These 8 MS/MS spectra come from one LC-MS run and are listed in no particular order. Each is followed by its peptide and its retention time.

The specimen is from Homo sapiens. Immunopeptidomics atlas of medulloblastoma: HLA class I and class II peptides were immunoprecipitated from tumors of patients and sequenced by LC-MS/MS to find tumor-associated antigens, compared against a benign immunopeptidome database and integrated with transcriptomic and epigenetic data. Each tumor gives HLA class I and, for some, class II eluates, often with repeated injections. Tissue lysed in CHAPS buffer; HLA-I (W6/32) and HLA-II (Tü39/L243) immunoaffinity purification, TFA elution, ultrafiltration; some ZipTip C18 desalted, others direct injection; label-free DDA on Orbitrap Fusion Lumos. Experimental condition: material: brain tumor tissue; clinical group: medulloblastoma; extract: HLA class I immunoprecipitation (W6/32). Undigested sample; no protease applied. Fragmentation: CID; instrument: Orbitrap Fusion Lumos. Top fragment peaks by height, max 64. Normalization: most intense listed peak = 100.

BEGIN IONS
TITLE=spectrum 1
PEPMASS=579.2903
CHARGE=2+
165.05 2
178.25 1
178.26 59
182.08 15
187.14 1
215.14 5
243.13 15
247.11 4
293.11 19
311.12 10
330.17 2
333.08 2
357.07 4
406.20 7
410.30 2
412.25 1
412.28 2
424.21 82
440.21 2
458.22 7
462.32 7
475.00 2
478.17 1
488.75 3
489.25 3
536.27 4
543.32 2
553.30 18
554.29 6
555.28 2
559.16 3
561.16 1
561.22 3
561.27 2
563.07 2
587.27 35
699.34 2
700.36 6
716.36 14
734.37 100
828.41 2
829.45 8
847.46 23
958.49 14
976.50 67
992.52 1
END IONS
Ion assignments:
mz,ion
182.08,y1+
311.12,y2+
424.21,y3+
587.27,y4+
700.36,y5+
828.41,y6+
215.14,b2+
330.17,b3+
458.22,b4+
734.37,b6+
847.46,b7+
976.50,b8+
293.11,y2-H2O+
406.20,y3-H2O+
440.21,b4-H2O+
553.30,b5-H2O+
716.36,b6-H2O+
829.45,b7-H2O+
958.49,b8-H2O+
187.14,a2+
243.13,int LE
Sequence: TIDQLYLEY - 99%
Elution time: 72.4 minutes

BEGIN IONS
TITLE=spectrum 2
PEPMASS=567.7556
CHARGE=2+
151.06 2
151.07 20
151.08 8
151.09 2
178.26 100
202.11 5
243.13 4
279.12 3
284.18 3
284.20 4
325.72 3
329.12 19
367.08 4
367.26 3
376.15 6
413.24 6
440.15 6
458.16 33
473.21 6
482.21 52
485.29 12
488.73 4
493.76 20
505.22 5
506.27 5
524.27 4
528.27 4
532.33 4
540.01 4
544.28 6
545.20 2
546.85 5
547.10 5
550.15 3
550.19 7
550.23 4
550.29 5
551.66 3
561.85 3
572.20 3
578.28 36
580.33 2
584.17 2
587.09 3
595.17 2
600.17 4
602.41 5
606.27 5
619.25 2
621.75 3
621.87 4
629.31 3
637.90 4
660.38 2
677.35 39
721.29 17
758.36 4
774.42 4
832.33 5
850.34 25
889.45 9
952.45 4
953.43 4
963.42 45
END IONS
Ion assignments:
mz,ion
329.12,y2+
458.16,y3+
578.28,b5+
677.35,b6+
953.43,b8+
440.15,y3-H2O+
376.15,b3-H2O+
550.29,a5+
Sequence: YTEAIVEM[Oxidation]Y - 99%
Looks chimeric with: AVIEDTWHY, charge 2, m/z 567.27; its peaks: b3+ 284.20, b4+ 413.24, y3+ 505.22, b5+ 528.27, y4+ 606.27, b6+ 629.31, y5+ 721.29, y6+ 850.34, b8+ 952.45, y7+ 963.42
Elution time: 54.1 minutes

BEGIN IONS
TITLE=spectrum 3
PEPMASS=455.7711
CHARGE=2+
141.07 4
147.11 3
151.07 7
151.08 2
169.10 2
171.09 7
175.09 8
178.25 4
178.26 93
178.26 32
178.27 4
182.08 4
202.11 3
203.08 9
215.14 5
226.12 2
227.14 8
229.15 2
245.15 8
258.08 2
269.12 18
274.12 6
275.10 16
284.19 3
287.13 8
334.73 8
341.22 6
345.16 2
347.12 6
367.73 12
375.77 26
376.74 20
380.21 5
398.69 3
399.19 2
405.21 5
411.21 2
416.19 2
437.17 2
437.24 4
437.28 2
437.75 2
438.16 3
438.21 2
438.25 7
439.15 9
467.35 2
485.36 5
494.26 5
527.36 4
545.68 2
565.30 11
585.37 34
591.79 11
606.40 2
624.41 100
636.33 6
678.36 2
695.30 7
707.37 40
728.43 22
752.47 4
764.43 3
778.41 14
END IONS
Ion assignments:
mz,ion
147.11,y1+
527.36,y5+
624.41,y6+
752.47,y7+
376.74,y7++
287.13,b3+
764.43,b8+
141.07,b2-H2O+
269.12,b3-H2O+
Sequence: GTQPGPLLK - 99%
Looks chimeric with: MAAAAFAEK, charge 2, m/z 455.23; its peaks: b2+ 203.08, b3+ 274.12, b4+ 345.16, b5+ 416.19, y4+ 494.26, y5+ 565.30, y6+ 636.33, y7+ 707.37, y8+ 778.41
Elution time: 31.9 minutes

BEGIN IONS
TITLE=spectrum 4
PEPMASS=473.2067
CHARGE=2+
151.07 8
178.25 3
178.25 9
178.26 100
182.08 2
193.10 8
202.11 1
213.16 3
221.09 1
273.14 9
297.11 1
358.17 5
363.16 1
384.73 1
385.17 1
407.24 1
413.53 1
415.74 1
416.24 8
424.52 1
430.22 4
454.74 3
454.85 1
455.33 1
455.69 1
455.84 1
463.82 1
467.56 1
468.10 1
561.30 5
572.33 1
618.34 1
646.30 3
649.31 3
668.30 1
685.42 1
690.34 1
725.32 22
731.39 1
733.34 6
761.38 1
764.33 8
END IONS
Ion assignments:
mz,ion
182.08,y1+
297.11,y2+
668.30,y6+
725.32,y7+
363.16,y7++
221.09,b2+
649.31,b7+
764.33,b8+
193.10,a2+
Sequence: GYGGRASDY - 98%
Elution time: 23.3 minutes

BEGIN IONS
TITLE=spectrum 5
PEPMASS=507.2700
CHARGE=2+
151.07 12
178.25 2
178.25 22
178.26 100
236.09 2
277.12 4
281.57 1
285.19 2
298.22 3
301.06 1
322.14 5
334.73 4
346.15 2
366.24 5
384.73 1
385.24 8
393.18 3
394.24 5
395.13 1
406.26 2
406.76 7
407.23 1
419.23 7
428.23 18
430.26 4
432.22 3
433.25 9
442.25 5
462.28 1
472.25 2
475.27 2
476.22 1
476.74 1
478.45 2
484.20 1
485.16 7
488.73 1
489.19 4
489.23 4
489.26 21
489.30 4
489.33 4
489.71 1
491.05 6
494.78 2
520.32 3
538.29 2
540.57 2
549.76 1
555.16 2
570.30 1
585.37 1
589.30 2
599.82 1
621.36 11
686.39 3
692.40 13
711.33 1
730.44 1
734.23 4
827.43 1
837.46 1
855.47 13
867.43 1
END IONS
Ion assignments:
mz,ion
407.23,y3+
520.32,y4+
621.36,y5+
692.40,y6+
855.47,y7+
428.23,y7++
322.14,b3+
393.18,b4+
867.43,b8+
277.12,y2-NH3+
837.46,y7-H2O+
419.23,y7-H2O++
476.22,b5-H2O+
589.30,b6-H2O+
475.27,precursor-CH4SO++
Sequence: SAYATLLM[Oxidation]K - 99%
Elution time: 43.1 minutes

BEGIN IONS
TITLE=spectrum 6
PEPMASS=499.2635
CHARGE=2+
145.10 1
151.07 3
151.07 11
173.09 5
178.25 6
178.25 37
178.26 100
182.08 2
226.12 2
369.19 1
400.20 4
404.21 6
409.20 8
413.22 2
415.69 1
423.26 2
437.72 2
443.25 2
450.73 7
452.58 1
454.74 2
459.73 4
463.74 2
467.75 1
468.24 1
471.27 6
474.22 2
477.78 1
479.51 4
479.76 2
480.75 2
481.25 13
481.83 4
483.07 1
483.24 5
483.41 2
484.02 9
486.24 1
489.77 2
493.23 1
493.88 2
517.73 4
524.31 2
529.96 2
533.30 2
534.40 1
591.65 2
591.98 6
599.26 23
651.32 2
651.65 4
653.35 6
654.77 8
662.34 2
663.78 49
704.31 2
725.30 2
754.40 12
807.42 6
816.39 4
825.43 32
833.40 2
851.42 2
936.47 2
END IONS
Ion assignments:
mz,ion
423.26,y3+
524.31,y4+
653.35,y5+
754.40,y6+
825.43,y7+
413.22,y7++
463.74,y8++
173.09,b2+
474.22,b5+
851.42,b8+
369.19,y6-NH3++
807.42,y7-H2O+
404.21,y7-H2O++
454.74,y8-H2O++
226.12,b3-H2O+
833.40,b8-H2O+
145.10,a2+
Sequence: ATATETYIK - 99%
Elution time: 28.0 minutes

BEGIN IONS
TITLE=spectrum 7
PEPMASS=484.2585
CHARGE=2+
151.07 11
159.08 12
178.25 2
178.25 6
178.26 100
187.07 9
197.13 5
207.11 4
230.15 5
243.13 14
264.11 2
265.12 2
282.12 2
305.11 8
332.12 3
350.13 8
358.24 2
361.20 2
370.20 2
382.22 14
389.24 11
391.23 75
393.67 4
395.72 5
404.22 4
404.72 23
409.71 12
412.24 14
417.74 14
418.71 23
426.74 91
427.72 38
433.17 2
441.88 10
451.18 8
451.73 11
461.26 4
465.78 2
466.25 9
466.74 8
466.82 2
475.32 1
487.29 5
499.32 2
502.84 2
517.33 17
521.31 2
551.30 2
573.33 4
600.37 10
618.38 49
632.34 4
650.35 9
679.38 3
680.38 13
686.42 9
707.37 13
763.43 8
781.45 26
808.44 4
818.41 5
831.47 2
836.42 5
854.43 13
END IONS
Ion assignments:
mz,ion
389.24,y3+
517.33,y4+
618.38,y5+
781.45,y6+
391.23,y6++
426.74,y7++
187.07,b2+
350.13,b3+
451.18,b4+
707.37,b6+
836.42,b7+
418.71,b7++
243.13,y2-H2O+
499.32,y4-H2O+
600.37,y5-H2O+
763.43,y6-H2O+
382.22,y6-H2O++
417.74,y7-H2O++
332.12,b3-H2O+
433.17,b4-H2O+
818.41,b7-H2O+
409.71,b7-H2O++
159.08,a2+
679.38,a6+
230.15,int TK
265.12,int YT
358.24,int TKK
487.29,int TKKE
521.31,int YTKK
Sequence: DAYTKKEL - 99%
Elution time: 21.4 minutes

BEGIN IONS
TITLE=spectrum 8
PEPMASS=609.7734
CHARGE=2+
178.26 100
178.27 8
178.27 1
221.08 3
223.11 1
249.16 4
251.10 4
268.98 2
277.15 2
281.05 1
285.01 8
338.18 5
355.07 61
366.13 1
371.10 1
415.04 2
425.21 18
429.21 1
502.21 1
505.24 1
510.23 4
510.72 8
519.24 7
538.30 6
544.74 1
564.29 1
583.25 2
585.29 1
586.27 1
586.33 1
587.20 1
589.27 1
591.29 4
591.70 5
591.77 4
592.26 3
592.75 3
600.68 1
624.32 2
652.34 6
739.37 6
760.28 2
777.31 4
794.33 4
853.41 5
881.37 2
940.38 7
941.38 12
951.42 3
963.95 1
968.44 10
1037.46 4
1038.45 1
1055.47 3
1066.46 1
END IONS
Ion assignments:
mz,ion
338.18,y2+
425.21,y3+
538.30,y4+
652.34,y5+
739.37,y6+
853.41,y7+
968.44,y8+
1055.47,y9+
251.10,b2+
366.13,b3+
794.33,b7+
881.37,b8+
1037.46,b9+
519.24,b9++
951.42,y8-NH3+
1038.45,y9-NH3+
777.31,b7-NH3+
510.23,b9-H2O++
510.72,b9-NH3++
223.11,a2+
429.21,int NSNI
Sequence: YSDNSNISRY - 99%
Elution time: 30.5 minutes